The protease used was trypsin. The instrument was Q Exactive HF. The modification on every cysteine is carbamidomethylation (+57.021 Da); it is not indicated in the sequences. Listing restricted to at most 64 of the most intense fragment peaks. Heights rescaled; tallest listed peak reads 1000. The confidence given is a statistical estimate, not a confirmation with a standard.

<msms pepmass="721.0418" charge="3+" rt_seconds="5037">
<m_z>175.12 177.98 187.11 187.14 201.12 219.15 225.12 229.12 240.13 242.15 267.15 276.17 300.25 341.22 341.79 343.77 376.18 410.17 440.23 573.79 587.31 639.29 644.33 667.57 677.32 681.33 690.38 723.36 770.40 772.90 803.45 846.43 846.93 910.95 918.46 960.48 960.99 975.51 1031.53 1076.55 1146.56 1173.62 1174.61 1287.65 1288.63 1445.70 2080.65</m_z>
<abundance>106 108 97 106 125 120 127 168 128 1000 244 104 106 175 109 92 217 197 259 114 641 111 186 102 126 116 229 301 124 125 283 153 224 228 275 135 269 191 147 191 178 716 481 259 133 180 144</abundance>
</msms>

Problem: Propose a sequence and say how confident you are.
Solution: IQVEFVSANPTGDLHLGHAR, high, 99%

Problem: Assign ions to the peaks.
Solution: 175.12 y1 | 440.23 y4 | 690.38 y6 | 803.45 y7 | 975.51 y9 | 1076.55 y10 | 1173.62 y11 | 587.31 y11++ | 1287.65 y12 | 644.33 y12++ | 1445.70 y14 | 723.36 y14++ | 772.90 y15++ | 846.43 y16++ | 910.95 y17++ | 960.48 y18++ | 242.15 b2 | 341.22 b3 | 225.12 b2-NH3 | 187.11 internal-VS | 201.12 internal-VE-CO | 229.12 internal-VE | 376.18 internal-VEF | 846.93 y16++ 13C | 960.99 y18++ 13C

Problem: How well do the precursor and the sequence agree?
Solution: With a calculated m/z of 721.0431, the error comes to -1.9 ppm.